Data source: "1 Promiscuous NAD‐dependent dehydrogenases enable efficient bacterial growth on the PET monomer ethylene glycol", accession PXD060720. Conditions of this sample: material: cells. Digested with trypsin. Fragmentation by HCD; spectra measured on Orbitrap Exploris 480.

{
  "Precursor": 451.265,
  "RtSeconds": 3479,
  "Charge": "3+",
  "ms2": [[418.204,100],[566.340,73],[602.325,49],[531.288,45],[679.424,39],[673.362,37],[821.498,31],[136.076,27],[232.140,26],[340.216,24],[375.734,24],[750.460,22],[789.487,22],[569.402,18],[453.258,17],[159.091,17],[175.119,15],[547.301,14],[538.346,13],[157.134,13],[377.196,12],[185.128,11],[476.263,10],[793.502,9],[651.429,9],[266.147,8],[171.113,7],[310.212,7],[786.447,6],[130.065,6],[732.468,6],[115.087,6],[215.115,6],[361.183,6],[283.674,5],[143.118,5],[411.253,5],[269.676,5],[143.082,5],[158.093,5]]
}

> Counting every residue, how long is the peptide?
The peptide is 13 residues long.

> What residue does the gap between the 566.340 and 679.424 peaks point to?
The separation is 113.084, consistent with leucine or isoleucine (L/I) at residue mass 113.084.

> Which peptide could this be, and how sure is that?
QRPAILAALGEGR
Chance of being right: 99%
Lower-ranked matches: none

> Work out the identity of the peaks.
115.087	internal AA-CO
143.082	internal AA
143.118	internal LG-CO
157.134	internal AI-CO
158.093	y(1)-NH3
171.113	internal LG
175.119	y(1)
185.128	internal AI
215.115	y(2)-NH3
232.140	y(2)
266.147	y(5)++
283.674	b(5)++
340.216	b(6)++
361.183	y(3)
375.734	b(7)++
411.253	b(8)++
418.204	y(4)
453.258	b(4)
531.288	y(5)
538.346	a(5)
566.340	b(5)
602.325	y(6)
651.429	a(6)
673.362	y(7)
679.424	b(6)
750.460	b(7)
786.447	y(8)
793.502	a(8)
821.498	b(8)

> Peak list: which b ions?
b4, b5, b6, b7 and b8.

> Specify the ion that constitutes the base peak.
m/z 418.204 represents y(4), namely the last 4 residues (GEGR), charge 1+.